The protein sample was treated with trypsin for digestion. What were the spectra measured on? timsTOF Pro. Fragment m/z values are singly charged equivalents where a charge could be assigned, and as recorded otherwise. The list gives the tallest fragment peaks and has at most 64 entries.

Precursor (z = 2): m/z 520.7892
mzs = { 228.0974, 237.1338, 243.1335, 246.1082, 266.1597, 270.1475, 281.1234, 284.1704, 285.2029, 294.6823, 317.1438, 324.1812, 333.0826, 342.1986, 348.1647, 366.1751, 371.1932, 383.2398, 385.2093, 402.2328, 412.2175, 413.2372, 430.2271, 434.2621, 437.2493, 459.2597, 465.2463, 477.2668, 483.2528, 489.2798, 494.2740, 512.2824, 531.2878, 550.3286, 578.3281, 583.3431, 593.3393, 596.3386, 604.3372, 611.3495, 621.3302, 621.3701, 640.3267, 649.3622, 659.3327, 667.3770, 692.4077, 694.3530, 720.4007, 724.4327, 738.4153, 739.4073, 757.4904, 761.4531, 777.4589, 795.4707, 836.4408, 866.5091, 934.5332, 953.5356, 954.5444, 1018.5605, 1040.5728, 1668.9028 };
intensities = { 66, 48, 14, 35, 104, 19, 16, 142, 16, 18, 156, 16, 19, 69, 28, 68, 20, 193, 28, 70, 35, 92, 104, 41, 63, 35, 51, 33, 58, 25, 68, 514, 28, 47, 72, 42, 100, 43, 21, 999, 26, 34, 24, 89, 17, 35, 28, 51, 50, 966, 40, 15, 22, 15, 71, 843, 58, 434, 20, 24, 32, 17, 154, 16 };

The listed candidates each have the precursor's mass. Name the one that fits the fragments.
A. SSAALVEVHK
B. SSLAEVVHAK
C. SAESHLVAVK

The answer is A, SSAALVEVHK. Matched b and y ions by option: 12 for A, 4 for B and 2 for C.

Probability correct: 0.99
Interpreted peaks: 228.0974 is b3-H2O | 237.1338 is internal VH | 246.1082 is b3 | 266.1597 is y2-H2O | 284.1704 is y2 | 317.1438 is b4 | 342.1986 is internal LVE | 348.1647 is internal EVH-H2O | 366.1751 is internal EVH | 383.2398 is y3 | 402.2328 is a5 | 412.2175 is b5-H2O | 413.2372 is internal ALVE | 430.2271 is b5 | 465.2463 is internal VEVH | 477.2668 is y9^2+ | 494.2740 is y4-H2O | 512.2824 is y4 | 593.3393 is y5-H2O | 611.3495 is y5 | 640.3267 is b7-H2O | 724.4327 is y6 | 739.4073 is b8-H2O | 777.4589 is y7-H2O | 795.4707 is y7 | 866.5091 is y8 | 953.5356 is y9 | 1040.5728 is precursor